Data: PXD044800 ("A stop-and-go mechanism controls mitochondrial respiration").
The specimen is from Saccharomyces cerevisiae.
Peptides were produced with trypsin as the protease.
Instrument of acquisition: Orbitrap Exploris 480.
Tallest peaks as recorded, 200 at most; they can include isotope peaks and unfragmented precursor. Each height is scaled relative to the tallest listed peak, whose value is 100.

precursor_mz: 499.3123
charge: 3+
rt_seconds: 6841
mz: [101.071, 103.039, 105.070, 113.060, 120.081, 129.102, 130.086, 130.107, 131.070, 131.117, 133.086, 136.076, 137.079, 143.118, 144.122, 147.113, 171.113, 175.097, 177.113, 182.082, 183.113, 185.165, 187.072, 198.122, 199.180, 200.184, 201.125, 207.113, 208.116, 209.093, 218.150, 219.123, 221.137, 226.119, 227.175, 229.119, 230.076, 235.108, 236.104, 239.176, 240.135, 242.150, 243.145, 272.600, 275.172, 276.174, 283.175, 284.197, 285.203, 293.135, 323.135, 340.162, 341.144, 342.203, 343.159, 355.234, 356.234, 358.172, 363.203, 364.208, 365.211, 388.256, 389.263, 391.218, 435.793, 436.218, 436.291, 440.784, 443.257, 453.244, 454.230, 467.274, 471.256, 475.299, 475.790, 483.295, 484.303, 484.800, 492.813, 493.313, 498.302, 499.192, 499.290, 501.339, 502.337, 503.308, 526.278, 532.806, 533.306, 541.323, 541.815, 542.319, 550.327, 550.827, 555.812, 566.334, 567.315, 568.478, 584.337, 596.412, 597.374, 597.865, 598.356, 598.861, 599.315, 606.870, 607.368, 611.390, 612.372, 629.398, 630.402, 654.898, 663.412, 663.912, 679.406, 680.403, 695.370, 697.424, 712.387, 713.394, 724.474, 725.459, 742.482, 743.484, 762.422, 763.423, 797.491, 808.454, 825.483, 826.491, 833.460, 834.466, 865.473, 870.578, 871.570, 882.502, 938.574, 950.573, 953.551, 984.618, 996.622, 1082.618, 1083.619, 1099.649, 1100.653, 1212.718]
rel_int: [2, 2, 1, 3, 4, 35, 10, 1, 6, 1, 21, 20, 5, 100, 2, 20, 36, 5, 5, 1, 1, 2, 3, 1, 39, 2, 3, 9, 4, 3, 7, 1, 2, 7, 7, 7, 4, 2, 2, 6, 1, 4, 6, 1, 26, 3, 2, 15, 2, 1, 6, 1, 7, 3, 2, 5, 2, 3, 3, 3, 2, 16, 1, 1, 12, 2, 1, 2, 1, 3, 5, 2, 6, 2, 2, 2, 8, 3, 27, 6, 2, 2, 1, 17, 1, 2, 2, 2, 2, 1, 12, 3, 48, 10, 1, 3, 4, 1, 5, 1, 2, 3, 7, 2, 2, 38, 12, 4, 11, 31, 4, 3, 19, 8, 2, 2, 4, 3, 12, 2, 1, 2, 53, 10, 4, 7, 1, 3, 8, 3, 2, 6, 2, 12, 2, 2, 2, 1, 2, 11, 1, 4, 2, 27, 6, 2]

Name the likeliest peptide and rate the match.
GLLIDNKLQLLGAK (0.99)

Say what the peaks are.
101.07 = Imm-Q; 129.10 = y1-18; 130.09 = y1-17; 130.11 = y1-18 iso1; 143.12 = a2; 144.12 = a2 iso1; 147.11 = y1; 171.11 = b2; 199.18 = internal LL-28; 200.18 = internal LL-28 iso1; 201.13 = y2-17; 218.15 = y2; 227.18 = internal LL; 229.12 = internal ID; 230.08 = internal DN; 242.15 = internal LQ; 243.15 = internal NK; 275.17 = y3; 276.17 = y3 iso1; 284.20 = b3; 285.20 = b3 iso1; 342.20 = internal LID; 343.16 = internal IDN; 355.23 = internal LQL; 356.23 = internal LQL iso1; 358.17 = internal DNK; 388.26 = y4; 389.26 = y4 iso1; 435.79 = y8^2+; 436.29 = y8^2+ iso1; 471.26 = internal IDNK; 484.30 = y9-17^2+; 492.81 = y9^2+; 493.31 = y9^2+ iso1; 501.34 = y5; 502.34 = y5 iso1; 541.32 = y10-18^2+; 541.82 = y10-17^2+; 542.32 = y10-17^2+ iso1; 550.33 = y10^2+; 550.83 = y10^2+ iso1; 597.87 = y11-18^2+; 598.36 = y11-17^2+; 598.86 = y11-17^2+ iso1; 606.87 = y11^2+; 607.37 = y11^2+ iso1; 612.37 = y6-17; 629.40 = y6; 630.40 = y6 iso1; 654.90 = y12-17^2+; 663.41 = y12^2+; 663.91 = y12^2+ iso1; 725.46 = y7-17; 742.48 = y7; 743.48 = y7 iso1; 870.58 = y8; 984.62 = y9; 1082.62 = y10-17; 1083.62 = y10-17 iso1; 1099.65 = y10; 1100.65 = y10 iso1

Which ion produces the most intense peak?
m/z 143.118 is assigned as a2, that is, the first 2 residues (GL), charge 1+, minus CO.

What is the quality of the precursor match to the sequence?
Calculation gives m/z 499.3117, hence an error of +1.1 ppm.

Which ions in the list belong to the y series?
y1, y2, y3, y4, y5, y6, y7, y8, y9, y10, y11 and y12.

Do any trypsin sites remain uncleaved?
1, after K7.